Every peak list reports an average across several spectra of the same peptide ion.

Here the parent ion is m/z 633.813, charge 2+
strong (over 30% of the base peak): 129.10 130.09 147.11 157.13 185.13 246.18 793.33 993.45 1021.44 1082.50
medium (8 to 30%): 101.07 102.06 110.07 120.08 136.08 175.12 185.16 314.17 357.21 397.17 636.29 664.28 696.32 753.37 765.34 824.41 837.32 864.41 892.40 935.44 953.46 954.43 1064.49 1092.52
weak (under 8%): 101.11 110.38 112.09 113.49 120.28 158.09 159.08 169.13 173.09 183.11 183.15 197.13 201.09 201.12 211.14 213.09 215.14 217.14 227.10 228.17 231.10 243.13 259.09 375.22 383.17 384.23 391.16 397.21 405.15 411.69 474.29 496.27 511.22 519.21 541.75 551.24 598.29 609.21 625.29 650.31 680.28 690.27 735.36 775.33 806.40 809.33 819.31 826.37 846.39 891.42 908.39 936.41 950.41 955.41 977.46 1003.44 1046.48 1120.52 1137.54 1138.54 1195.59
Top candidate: ALEEAGAEVEVK and a sodium ion in place of a proton (+21.982 Da), position not fixed by the fragments (very high)
Protein: Large ribosomal subunit protein bL12 (rplL, P0A7K2)
Residues: 110-121
Taxon: Escherichia coli
Peak identities:
* 101.11 = immonium K
* 102.06 = immonium E
* 129.10 = y1-H2O+
* 130.09 = y1-NH3+
* 147.11 = y1+
* 157.13 = a2+
* 173.09 = EA-CO internal
* 185.13 = b2+
* 201.09 = EA internal
* 215.14 = LE-CO internal
* 228.17 = y2-H2O+
* 231.10 = EE-CO internal
* 243.13 = LE internal
* 246.18 = y2+
* 259.09 = EE internal
* 314.17 = b3+
* 357.21 = y3-H2O+
* 375.22 = y3+
* 474.29 = y4+
* 541.75 = y10++
* 598.29 = y11++
* 735.36 = y7-H2O+
* 753.37 = y7+
* 765.34 = a8+
* 775.33 = b8-H2O+
* 793.33 = b8+
* 806.40 = y8-H2O+
* 824.41 = y8+
* 864.41 = a9+
* 892.40 = b9+
* 935.44 = y9-H2O+
* 953.46 = y9+
* 993.45 = a10+
* 1003.44 = b10-H2O+
* 1021.44 = b10+
* 1064.49 = y10-H2O+
* 1082.50 = y10+
* 1092.52 = a11+
* 1120.52 = b11+
* 1195.59 = y11+

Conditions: Sample species: Escherichia coli. Dissociation method: HCD.